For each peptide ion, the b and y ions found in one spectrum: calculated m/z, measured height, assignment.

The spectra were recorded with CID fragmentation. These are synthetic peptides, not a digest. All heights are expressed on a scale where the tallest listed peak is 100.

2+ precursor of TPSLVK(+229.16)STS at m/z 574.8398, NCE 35
199.108	9	b2
207.098	2	y2
286.140	4	b3
294.130	2	y3
375.732	3	y5^2
399.224	15	b4
428.279	78	b6^2
432.274	7	y6^2
471.795	26	b7^2
475.790	10	y7^2
498.292	28	b5
522.319	100	b8^2
524.316	39	y8^2
651.387	75	y4
750.456	57	y5
855.550	17	b6
863.540	14	y6
942.582	5	b7
950.572	20	y7

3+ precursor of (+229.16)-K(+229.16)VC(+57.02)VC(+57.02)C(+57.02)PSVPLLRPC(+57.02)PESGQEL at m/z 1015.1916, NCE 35
343.752	1	b2^2
423.767	7	b3^2
473.301	4	b4^2
533.257	2	y5
553.317	16	b5^2
586.772	2	y10^2
587.428	24	b1
633.332	53	b6^2
681.858	3	b7^2
686.497	3	b2
725.374	77	b8^2
748.382	10	y13^2
759.352	14	y7
774.909	64	b9^2
797.917	2	y14^2
823.435	2	b10^2
841.433	1	y15^2
846.527	4	b3
879.977	14	b11^2
889.959	10	y16^2
919.383	16	y8
936.519	12	b12^2
945.596	10	b4
969.974	3	y17^2
1016.435	1	y9
1063.096	1	b14^2
1099.524	1	y19^2
1105.626	11	b5
1143.111	26	b15^2
1172.536	18	y10
1256.159	27	b17^2
1265.657	13	b6
1285.620	10	y11
1299.675	11	b18^2
1328.186	16	b19^2
1392.215	23	b20^2
1398.705	4	y12
1449.742	5	b8
1456.736	2	b21^2
1495.757	100	y13
1548.810	20	b9
1594.826	3	y14
1681.858	2	y15
1778.911	12	y16
1872.031	2	b12
1938.941	1	y17

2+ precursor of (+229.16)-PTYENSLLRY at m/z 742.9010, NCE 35
338.182	6	y2
428.271	6	b2
564.350	6	y4
579.793	6	y9^2
591.334	6	b3
651.382	16	y5
652.364	100	b9^2
720.377	45	b4
765.425	23	y6
834.419	10	b5
894.468	6	y7
921.452	16	b6
1034.536	23	b7
1057.531	10	y8
1147.620	26	b8
1158.579	6	y9

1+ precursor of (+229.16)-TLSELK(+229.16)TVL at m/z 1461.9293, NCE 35
444.302	1	b2
531.334	3	b3
660.377	11	b4
689.476	11	y4
773.461	10	b5
802.560	10	y5
931.603	2	y6
1018.635	4	y7
1130.719	34	b6
1131.719	100	y8
1231.766	20	b7
1330.835	13	b8

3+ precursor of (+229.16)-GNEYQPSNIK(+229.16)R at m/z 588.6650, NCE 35
175.119	6	y1
287.192	6	b1
323.234	3	y3^2
380.256	3	y4^2
401.235	12	b2
530.277	100	b3
532.377	6	y2
617.859	70	y8^2
682.380	15	y9^2
693.341	39	b4
739.402	9	y10^2
759.504	9	y4
795.438	64	b10^2
821.399	58	b5
846.536	3	y5
943.589	33	y6
1119.527	3	b8

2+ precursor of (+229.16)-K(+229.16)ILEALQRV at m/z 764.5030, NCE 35
471.823	2	b4^2
507.342	4	b5^2
515.330	29	y4
563.884	3	b6^2
586.367	17	y5
587.428	8	b1
627.913	7	b7^2
700.512	5	b2
705.964	50	b8^2
715.410	100	y6
813.596	3	b3
828.494	4	y7
941.578	5	y8
942.639	14	b4
1013.676	4	b5
1126.760	2	b6
1254.819	2	b7

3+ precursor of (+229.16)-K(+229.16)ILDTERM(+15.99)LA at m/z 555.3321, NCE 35
203.139	1	y2
294.218	19	b1^2
350.760	27	b2^2
407.302	31	b3^2
426.200	1	y7^2
464.815	100	b4^2
482.742	15	y8^2
506.276	17	y4
515.339	16	b5^2
539.284	3	y9^2
579.860	38	b6^2
587.428	3	b1
635.318	3	y5
657.911	16	b7^2
700.512	2	b2
736.366	39	y6
787.971	3	b9^2
851.393	6	y7
964.477	4	y8
1077.561	2	y9

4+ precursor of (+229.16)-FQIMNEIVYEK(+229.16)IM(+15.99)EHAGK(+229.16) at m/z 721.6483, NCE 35
321.200	16	y4^2
376.276	42	y1
377.239	21	b1
433.297	68	y2
459.239	11	y6^2
463.276	16	y8^3
504.334	74	y3
505.297	42	b2
506.290	21	y9^3
515.781	11	y7^2
560.645	26	y10^3
593.667	16	y11^3
618.381	58	b3
631.362	32	y12^3
641.393	42	y4
674.376	16	y13^3
694.410	53	y8^2
712.391	37	y14^3
749.422	53	b4
756.071	11	y15^3
758.932	32	y9^2
770.436	32	y5
794.086	42	b15^3
817.765	53	b16^3
836.773	16	b17^3
840.463	100	y10^2
863.465	32	b5
889.997	53	y11^2
917.471	11	y6
927.515	37	b11^2
946.539	21	y12^2
984.057	37	b12^2
992.507	79	b6
1011.061	11	y13^2
1030.555	5	y7
1057.575	11	b13^2
1068.082	11	y14^2
1105.591	26	b7
1122.096	26	b14^2
1204.660	16	b8

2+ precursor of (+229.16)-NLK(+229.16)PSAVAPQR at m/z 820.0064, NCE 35
303.178	3	y2
321.190	1	y6^2
344.213	33	b1
400.230	24	y3
413.233	1	y8^2
457.297	26	b2
471.267	24	y4
499.824	4	b5^2
535.342	10	b6^2
570.336	19	y5
584.876	29	b7^2
591.861	21	y9^2
620.395	39	b8^2
641.373	10	y6
648.404	53	y10^2
668.921	8	b9^2
728.405	14	y7
732.951	28	b10^2
814.555	46	b3
825.458	80	y8
911.608	1	b4
998.640	4	b5
1069.677	22	b6
1168.745	52	b7
1182.716	56	y9
1239.782	100	b8
1295.800	30	y10
1464.894	32	b10